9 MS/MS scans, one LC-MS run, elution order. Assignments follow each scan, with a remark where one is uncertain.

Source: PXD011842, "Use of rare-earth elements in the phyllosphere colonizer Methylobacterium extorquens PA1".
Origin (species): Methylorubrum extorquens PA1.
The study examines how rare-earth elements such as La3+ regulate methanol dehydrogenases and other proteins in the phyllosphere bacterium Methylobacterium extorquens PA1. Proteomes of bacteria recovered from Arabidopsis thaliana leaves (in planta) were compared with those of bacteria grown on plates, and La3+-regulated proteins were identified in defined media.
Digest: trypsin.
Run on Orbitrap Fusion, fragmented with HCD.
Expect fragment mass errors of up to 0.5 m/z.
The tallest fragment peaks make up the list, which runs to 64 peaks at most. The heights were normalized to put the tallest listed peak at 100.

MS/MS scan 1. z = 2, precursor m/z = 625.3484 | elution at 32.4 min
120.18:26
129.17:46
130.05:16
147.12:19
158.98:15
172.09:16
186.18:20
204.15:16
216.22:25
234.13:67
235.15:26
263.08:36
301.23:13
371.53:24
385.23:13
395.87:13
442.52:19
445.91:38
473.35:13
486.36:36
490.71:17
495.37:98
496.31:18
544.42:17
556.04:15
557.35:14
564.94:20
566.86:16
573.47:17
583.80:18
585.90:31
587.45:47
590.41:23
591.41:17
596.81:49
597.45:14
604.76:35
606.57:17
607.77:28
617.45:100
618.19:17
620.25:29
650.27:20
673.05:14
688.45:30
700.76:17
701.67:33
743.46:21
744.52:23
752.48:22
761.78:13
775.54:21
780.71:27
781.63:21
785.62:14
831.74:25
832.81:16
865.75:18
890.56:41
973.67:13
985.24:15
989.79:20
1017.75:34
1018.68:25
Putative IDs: not identified

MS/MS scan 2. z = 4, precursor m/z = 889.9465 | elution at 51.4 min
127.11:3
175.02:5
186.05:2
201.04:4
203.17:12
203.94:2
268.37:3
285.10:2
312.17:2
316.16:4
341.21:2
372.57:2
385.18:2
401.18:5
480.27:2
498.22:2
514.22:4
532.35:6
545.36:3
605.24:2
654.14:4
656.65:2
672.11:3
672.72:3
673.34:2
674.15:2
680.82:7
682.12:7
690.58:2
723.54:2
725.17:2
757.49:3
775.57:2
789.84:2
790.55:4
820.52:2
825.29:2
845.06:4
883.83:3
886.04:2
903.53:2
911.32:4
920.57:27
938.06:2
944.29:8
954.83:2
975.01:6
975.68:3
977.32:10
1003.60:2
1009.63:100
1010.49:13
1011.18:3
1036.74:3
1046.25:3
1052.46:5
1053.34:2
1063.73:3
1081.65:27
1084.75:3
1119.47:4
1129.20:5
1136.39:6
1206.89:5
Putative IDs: no confident match

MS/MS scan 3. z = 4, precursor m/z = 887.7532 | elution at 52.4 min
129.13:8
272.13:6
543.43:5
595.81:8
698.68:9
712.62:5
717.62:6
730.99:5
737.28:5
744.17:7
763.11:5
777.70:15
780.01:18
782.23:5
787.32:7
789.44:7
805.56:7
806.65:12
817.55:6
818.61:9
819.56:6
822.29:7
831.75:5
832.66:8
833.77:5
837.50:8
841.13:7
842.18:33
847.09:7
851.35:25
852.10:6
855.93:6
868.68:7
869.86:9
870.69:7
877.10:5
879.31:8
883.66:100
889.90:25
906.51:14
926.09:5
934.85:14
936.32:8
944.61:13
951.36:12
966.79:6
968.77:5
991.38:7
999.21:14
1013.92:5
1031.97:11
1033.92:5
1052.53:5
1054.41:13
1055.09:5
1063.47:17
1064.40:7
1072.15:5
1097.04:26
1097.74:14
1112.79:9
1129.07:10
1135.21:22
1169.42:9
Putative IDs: no peptide assigned

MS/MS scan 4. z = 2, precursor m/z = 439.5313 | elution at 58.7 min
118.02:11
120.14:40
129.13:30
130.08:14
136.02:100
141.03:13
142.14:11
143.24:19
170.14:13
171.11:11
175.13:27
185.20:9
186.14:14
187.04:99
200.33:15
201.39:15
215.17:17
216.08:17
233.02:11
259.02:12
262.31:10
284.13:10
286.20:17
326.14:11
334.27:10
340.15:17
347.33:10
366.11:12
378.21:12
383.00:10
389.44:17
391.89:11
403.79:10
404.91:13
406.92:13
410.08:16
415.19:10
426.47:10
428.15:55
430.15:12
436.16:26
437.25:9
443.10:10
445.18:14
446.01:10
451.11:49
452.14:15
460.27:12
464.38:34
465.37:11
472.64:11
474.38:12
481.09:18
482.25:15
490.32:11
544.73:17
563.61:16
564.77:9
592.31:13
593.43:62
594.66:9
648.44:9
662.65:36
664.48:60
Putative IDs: unassigned

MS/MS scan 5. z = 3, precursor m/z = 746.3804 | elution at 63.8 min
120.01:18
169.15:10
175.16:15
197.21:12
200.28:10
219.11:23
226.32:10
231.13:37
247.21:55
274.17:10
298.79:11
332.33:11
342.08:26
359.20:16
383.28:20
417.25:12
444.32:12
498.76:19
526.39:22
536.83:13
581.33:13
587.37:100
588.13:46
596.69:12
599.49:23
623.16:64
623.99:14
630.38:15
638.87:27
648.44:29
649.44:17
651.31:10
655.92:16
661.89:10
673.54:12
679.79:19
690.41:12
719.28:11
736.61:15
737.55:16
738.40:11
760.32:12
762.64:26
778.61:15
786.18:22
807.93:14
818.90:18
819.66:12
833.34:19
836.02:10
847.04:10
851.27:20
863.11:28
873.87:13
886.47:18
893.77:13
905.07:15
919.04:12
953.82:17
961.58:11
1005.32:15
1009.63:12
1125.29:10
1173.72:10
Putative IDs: no confident match

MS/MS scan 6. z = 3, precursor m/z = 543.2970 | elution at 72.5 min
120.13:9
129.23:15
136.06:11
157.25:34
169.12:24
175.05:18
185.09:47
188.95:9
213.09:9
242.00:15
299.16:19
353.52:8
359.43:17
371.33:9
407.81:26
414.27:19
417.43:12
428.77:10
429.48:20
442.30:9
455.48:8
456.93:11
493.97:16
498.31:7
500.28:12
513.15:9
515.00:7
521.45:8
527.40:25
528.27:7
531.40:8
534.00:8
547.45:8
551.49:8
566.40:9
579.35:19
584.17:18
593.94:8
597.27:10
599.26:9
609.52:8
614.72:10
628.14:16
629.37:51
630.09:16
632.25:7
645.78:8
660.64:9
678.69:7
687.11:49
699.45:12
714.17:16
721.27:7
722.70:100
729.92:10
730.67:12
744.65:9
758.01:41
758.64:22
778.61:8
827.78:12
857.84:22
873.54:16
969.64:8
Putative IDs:
- LAADTGIGDALRDLAR: 99%
Molecular formula: C68H118N22O24
Annotated peaks:
m/z 175.05: y1
m/z 493.97: y9++
m/z 629.37: y12++
m/z 687.11: y13++
m/z 722.70: y14++
m/z 758.01: y15++
m/z 185.09: b2
m/z 371.33: b4
m/z 699.45: b8
m/z 157.25: a2 or y1-H2O
m/z 407.81: b9++ or y7++

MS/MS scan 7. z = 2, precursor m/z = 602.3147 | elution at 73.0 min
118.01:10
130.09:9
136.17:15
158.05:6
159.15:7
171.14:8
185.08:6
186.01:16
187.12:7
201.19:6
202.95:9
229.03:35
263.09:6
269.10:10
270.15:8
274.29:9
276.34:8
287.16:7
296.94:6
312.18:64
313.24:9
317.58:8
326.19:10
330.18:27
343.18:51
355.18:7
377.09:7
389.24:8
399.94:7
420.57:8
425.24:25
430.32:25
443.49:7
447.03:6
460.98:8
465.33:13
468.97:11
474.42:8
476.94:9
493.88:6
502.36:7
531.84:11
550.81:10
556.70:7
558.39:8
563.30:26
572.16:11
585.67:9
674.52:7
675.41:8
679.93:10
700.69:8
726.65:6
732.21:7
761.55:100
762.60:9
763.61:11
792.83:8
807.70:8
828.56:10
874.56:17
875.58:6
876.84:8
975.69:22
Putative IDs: unidentified

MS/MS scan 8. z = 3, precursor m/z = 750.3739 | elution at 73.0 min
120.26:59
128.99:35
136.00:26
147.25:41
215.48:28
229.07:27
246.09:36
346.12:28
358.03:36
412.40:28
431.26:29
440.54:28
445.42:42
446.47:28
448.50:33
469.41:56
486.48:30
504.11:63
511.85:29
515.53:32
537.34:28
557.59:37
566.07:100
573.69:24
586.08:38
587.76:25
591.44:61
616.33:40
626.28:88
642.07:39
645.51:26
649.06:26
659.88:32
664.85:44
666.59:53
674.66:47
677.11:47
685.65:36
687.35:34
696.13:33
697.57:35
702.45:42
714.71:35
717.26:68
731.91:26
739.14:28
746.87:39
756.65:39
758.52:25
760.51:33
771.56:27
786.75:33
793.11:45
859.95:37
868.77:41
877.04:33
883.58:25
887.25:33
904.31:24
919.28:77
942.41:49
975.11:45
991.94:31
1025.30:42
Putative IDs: none found

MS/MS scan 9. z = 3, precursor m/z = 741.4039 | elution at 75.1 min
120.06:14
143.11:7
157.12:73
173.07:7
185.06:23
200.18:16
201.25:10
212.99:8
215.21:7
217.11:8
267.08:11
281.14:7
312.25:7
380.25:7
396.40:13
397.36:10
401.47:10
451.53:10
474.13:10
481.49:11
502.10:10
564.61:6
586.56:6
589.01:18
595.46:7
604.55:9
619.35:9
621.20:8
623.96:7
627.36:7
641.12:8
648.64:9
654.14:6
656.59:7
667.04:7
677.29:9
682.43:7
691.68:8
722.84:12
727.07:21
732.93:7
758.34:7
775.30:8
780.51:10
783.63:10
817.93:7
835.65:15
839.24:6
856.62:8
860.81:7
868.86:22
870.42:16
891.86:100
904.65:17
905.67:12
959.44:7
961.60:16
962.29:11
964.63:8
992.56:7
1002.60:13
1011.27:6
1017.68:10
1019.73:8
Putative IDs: no reliable match